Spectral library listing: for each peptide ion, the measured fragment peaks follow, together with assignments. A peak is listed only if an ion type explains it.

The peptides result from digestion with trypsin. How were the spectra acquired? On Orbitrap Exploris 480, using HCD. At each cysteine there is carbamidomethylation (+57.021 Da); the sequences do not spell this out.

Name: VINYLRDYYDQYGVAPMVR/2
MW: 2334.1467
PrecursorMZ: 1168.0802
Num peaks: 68
112.087 2 imm(R-NH3)
136.075 5 imm(Y)
157.108 3 y1-H2O
158.092 3 y1-NH3
175.119 47 y1
185.165 11 a2
201.105 3 PM-CO internal
213.160 7 b2
228.135 3 IN internal
229.101 7 PM internal
250.119 5 NY-CO internal
257.161 7 y2-NH3
274.187 3 y2
278.114 4 NY internal
300.138 2 APM internal
327.203 16 b3
328.169 4 PMV internal
388.201 2 y3-NH3
391.198 5 INY internal
399.205 2 VAPM internal
462.271 6 a4
485.253 28 y4-NH3
490.265 9 b4
502.280 26 y4
556.290 11 y5-NH3
573.317 17 y5
603.350 2 b5
672.387 3 y6
722.349 2 b11(2+)
729.406 11 y7
742.425 1 b6-NH3
759.450 10 b6
832.383 2 b13(2+)
857.452 3 b7-NH3
866.908 2 y14(2+)
874.477 25 b7
892.470 9 y8
923.454 2 y15(2+)
1003.505 8 y9-NH3
1004.979 4 y16(2+)
1020.528 100 y9
1037.541 3 b8
1053.489 3 y17-NH3(2+)
1061.998 2 y17(2+)
1117.550 1 y10-H2O
1118.540 3 y18(2+)
1135.555 9 y10
1159.076 8 p-H2O(2+)
1159.573 23 p-NH3(2+)
1172.611 2 a9
1200.601 4 b9
1298.615 11 y11
1315.630 83 b10
1443.688 5 b11
1461.682 19 y12
1558.703 3 y13-H2O
1576.709 11 y13
1606.754 3 b12
1663.772 3 b13
1715.782 5 y14-NH3
1734.850 4 a14
1762.837 6 b14
1805.880 4 a15
1828.866 3 y15-NH3
1833.877 11 b15
2133.037 2 a18
2134.047 3 a18 M+1
2161.039 3 b18
Probability correct: 99%

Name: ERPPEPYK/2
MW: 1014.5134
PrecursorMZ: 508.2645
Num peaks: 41
112.087 2 imm(R-NH3)
129.102 38 y1-H2O
130.086 28 y1-NH3
136.076 8 imm(Y)
147.113 42 y1
195.113 1 PP internal
227.103 5 PE internal
231.627 2 b4-H2O(2+)
233.129 15 PY-CO internal
261.124 9 PY internal
268.141 3 b2-H2O
269.125 23 b2-NH3
286.151 19 b2
292.166 2 y2-H2O
296.146 4 b5-H2O(2+)
305.154 4 b5(2+)
310.176 16 y2
324.156 6 PPE internal
344.674 3 b6-H2O(2+)
353.680 8 b6(2+)
365.193 4 b3-H2O
383.203 3 b3
389.218 2 y3-H2O
407.229 30 y3
421.211 3 PPEP internal
443.742 7 y7(2+)
452.261 2 a4
480.255 6 b4
499.263 10 p-H2O(2+)
518.262 2 y4-H2O
581.304 26 a5
584.273 2 PPEPY internal
591.288 9 b5-H2O
609.299 100 b5
633.324 3 y5
706.351 6 b6
712.371 3 y6-H2O
730.377 21 y6
841.420 35 a7
851.405 3 b7-H2O
869.414 24 b7
Probability correct: 99%